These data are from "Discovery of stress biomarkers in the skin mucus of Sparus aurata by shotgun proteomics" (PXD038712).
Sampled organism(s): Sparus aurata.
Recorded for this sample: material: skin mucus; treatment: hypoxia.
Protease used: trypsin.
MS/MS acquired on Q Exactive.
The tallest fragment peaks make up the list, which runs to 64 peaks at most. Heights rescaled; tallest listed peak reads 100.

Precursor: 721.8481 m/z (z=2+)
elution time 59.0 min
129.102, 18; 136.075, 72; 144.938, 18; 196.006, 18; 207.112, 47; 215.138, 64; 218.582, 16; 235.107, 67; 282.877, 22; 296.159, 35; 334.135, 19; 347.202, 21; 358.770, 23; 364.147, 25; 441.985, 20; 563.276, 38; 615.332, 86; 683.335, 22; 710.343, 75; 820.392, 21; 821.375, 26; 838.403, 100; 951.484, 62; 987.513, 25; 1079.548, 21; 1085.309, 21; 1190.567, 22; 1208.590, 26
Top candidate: AYEQIQFSEATR
P(correct): 99%
Molecular formula: C63H95N17O22
Monoisotopic mass: 1441.6838 Da
Matched intensity: 61%
Backbone bonds with an ion: 7 of 11
Neutral mass: 1441.682 Da
Residues whose order the peaks leave open: A1-Y2, S8-E9, A10-R12
Annotated peaks:
  136.075 immonium Y
  207.112 a2
  235.107 b2
  347.202 y3
  364.147 b3
  563.276 y5
  710.343 y6
  820.392 y7-H2O
  821.375 y7-NH3
  838.403 y7
  951.484 y8
  1079.548 y9
  1190.567 y10-H2O
  1208.590 y10